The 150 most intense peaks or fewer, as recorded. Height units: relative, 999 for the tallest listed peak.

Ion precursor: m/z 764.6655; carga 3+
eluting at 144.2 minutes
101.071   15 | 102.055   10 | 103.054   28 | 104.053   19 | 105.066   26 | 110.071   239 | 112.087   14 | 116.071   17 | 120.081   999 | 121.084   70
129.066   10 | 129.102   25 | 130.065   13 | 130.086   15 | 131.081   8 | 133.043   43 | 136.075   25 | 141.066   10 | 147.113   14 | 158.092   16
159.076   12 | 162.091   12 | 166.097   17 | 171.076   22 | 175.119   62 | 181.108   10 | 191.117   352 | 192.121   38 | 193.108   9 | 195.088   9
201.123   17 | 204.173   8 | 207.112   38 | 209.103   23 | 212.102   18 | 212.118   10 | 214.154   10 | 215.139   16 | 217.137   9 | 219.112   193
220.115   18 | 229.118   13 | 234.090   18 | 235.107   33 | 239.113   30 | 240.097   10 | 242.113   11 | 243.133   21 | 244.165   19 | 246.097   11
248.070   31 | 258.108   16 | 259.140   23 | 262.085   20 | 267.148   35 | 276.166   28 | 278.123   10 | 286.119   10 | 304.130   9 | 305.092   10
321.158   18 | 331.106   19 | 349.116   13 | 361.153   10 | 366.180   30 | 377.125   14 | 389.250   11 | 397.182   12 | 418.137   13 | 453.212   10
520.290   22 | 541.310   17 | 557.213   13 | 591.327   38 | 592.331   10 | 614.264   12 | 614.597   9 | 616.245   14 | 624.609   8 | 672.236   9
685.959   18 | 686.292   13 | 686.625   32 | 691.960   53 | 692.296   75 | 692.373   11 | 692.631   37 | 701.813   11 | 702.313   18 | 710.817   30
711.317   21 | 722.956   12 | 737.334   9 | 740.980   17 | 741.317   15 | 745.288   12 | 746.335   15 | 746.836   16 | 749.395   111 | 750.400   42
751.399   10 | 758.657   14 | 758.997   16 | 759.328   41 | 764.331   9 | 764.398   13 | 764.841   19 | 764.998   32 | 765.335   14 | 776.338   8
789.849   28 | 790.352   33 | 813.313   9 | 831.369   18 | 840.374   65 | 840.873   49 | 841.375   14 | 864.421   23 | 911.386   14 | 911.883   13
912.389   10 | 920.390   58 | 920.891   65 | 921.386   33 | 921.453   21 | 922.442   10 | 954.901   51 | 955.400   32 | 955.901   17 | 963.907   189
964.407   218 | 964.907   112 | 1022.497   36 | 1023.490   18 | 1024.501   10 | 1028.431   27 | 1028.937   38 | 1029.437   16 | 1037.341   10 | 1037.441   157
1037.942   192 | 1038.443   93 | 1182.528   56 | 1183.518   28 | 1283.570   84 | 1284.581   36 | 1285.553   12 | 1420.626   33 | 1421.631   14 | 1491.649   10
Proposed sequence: AFFSC(cam)TSAHTC(cam)TGDGTAMITR (very strong, 99%)
Error: -1.0 ppm
Intensity explained: 84%
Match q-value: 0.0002
Identified fragments: 175.119 y1, 276.166 y2, 389.250 y3, 520.290 y4, 591.327 y5, 692.373 y6, 749.395 y7, 864.421 y8, 1022.497 y10, 1182.528 y11, 1283.570 y12, 1420.626 y13, 710.817 y13²⁺, 746.335 y14²⁺, 789.849 y15²⁺, 840.374 y16²⁺, 920.390 y17²⁺, 963.907 y18²⁺, 1037.441 y19²⁺, 691.960 y19³⁺, 740.980 y20³⁺, 219.112 b2, 366.180 b3, 453.212 b4, 158.092 y1-NH3, 259.140 y2-NH3, 701.813 y13-H2O²⁺, 737.334 y14-H2O²⁺, 831.369 y16-H2O²⁺, 911.386 y17-H2O²⁺, 954.901 y18-H2O²⁺, 1028.431 y19-H2O²⁺, 191.117 a2, 758.657 precursor-H2O³⁺, 131.081 int SA-CO, 141.066 int SA-H2O, 159.076 int SA, 181.108 int AH-CO, 207.112 int FS-CO, 209.103 int AH, 215.139 int IT, 234.090 int C(cam)T-CO, 235.107 int FS, 239.113 int HT, 248.070 int SC(cam), 262.085 int C(cam)T, 286.119 int TAM-H2O, 304.130 int TAM, 331.106 int SC(cam)T-H2O, 349.116 int SC(cam)T, 361.153 int GTAM, 397.182 int TSAH, 104.053 imm. M, 110.071 imm. H, 112.087 imm. R-NH3, 120.081 imm. F, 133.043 imm. C(cam), 121.084 imm. F M+1, 192.121 a2 M+1, 220.115 b2 M+1, 592.331 y5 M+1, 692.296 y19³⁺ M+1, 692.631 y19³⁺ M+2, 711.317 y13²⁺ M+1, 741.317 y20³⁺ M+1, 746.836 y14²⁺ M+1, 750.400 y7 M+1, 751.399 y7 M+2, 758.997 precursor-H2O³⁺ M+1, 759.328 precursor-H2O³⁺ M+2, 790.352 y15²⁺ M+1, 840.873 y16²⁺ M+1, 841.375 y16²⁺ M+2, 911.883 y17-H2O²⁺ M+1, 912.389 y17-H2O²⁺ M+2, 920.891 y17²⁺ M+1, 921.386 y17²⁺ M+2, 955.400 y18-H2O²⁺ M+1, 955.901 y18-H2O²⁺ M+2, 964.407 y18²⁺ M+1, 964.907 y18²⁺ M+2, 1028.937 y19-H2O²⁺ M+1, 1029.437 y19-H2O²⁺ M+2, 1037.942 y19²⁺ M+1, 1038.443 y19²⁺ M+2, 1284.581 y12 M+1, 1421.631 y13 M+1

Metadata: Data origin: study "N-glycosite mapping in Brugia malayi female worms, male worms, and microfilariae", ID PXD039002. The origin of the sample is Brugia malayi. The sample: material: whole worms; time: adult male; treatment: PNGase F deglycosylation in 18O water; extract: total tryptic peptides (no enrichment). Proteolytic enzyme: trypsin. The measurements were made on Q Exactive.